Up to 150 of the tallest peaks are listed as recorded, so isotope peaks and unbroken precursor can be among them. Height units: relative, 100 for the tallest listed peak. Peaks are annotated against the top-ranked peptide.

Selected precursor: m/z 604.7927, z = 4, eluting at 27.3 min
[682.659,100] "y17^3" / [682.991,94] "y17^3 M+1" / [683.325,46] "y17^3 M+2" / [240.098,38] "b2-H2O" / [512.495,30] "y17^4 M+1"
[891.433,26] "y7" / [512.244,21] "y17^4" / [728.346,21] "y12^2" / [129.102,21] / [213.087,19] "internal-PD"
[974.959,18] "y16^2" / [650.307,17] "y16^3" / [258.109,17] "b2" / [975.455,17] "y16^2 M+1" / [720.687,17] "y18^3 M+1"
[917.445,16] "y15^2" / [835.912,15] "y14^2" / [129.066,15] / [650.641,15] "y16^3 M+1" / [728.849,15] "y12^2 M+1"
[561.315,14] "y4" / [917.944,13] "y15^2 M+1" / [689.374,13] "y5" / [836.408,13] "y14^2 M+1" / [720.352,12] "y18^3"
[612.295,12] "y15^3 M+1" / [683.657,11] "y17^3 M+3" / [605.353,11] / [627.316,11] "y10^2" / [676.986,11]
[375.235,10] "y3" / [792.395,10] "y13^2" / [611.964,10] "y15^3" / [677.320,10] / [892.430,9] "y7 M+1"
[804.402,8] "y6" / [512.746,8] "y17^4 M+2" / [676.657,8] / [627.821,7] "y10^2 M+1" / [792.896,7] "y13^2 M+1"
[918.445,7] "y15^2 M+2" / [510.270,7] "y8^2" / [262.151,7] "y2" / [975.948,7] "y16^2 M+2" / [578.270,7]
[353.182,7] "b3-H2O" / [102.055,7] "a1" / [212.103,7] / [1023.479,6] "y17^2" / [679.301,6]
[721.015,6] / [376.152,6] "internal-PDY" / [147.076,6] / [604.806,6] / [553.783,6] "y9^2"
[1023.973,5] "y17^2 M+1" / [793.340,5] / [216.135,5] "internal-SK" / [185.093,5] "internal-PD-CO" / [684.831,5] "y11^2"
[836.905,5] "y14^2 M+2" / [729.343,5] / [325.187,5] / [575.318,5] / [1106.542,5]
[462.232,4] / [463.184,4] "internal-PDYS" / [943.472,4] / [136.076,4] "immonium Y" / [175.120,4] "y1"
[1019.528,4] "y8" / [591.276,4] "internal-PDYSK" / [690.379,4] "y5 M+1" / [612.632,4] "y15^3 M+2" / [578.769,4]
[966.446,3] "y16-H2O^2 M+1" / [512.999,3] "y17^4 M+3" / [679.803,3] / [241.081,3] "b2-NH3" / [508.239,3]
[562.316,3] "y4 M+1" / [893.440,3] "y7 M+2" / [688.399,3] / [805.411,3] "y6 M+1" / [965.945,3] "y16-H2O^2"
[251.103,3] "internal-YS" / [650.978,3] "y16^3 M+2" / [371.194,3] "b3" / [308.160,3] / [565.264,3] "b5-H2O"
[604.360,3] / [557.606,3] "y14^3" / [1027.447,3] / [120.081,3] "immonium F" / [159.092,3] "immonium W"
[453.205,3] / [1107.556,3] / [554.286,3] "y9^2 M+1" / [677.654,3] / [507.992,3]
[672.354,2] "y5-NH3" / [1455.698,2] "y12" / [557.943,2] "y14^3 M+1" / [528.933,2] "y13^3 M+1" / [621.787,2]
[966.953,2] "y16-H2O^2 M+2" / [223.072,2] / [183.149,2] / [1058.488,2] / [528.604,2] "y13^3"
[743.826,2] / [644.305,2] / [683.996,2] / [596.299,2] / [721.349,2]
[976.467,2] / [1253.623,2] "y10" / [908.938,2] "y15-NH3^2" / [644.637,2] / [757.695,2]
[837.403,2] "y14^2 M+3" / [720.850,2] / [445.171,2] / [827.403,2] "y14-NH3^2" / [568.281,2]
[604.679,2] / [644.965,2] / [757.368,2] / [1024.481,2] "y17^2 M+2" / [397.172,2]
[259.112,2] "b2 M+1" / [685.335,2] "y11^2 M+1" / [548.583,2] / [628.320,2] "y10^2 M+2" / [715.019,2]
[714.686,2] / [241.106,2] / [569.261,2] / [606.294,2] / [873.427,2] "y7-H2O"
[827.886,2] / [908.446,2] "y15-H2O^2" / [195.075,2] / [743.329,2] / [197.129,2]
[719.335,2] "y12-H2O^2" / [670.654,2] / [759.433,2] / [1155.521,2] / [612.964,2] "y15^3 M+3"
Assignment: EQLPDYSKSDFSKSDQWISR
Chance of being right: 99%
PTMs: none
Elemental formula: C106H158N28O37
Error: +3.1 ppm
Intensity explained: 79%
Cleavages seen: 18 of 19
Protein match: Glutamine--scyllo-inositol transaminase (Celly_3038, F0RDB3)
Precursor neutral mass: 2415.142 Da

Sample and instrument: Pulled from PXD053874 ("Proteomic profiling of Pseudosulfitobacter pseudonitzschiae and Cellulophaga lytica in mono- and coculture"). Species listed for the study: Cellulophaga lytica and Pseudosulfitobacter pseudonitzschiae. Sample conditions: material: cells from agar colonies; medium: RMAR agar (1.2% agar). Peptides were generated by digestion with trypsin. How were the spectra acquired? On Orbitrap Exploris 480, using HCD.